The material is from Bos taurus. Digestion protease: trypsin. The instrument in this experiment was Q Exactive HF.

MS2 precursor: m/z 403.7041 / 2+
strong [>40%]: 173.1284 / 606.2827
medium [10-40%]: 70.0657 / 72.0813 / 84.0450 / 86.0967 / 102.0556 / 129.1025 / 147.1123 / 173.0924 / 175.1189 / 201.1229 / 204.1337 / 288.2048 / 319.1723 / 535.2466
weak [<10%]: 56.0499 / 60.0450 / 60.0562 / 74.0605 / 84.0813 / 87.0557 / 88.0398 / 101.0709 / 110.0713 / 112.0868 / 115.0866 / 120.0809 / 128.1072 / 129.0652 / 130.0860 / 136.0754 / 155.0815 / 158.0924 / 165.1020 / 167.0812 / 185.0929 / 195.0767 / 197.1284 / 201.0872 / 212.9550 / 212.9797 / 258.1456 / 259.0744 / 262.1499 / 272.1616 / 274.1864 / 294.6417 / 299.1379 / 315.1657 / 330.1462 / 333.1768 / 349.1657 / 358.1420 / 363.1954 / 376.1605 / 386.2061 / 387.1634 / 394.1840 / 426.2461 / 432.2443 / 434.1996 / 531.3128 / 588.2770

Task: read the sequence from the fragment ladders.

The precursor, m/z 403.7041 with charge state 2+, has neutral mass 805.394 Da.

y series, read from the C-terminus, starting from water plus a proton (19.018):
y1 175.1189: +156.1011 = R
y2 262.1499: +87.0310 = S
y3 319.1723: +57.0224 = G
y4 434.1996: +115.0273 = D
y5 535.2466: +101.0470 = T
y6 606.2827: +71.0361 = A
How far from the last y ion to MH+? 200.12 = a gap that fits L/I + S, or T + V (order open)

From the N-terminus, the b series, with one proton (1.007) as its origin:
b2 201.1229: +200.1156 = a gap that fits L/I + S, or T + V (order open)
b3 272.1616: +71.0387 = A

Result: [200.1156]ATDGSR, incomplete where a mass is shown.

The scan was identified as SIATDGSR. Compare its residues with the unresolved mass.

200.1156 Da is SI, whose residues add up to 200.116.
Calculated mass 805.393 Da; observed 805.394 Da.

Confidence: 0.99
Fragment assignments: a2 (173.1284) | y6 (606.2827) | y1 (175.1189) | b2 (201.1229) | immonium L/I (86.0967) | y3 (319.1723) | internal-AT (173.0924) | y5 (535.2466) | y1-NH3 (158.0924) | y4 (434.1996) | internal-AT-H2O (155.0815) | immonium T (74.0605) | a1 (60.0450) | y6-H2O (588.2770) | b3 (272.1616) | y2 (262.1499) | immonium R-NH3 (112.0868) | immonium D (88.0398) | y6-H2O^2 (294.6417)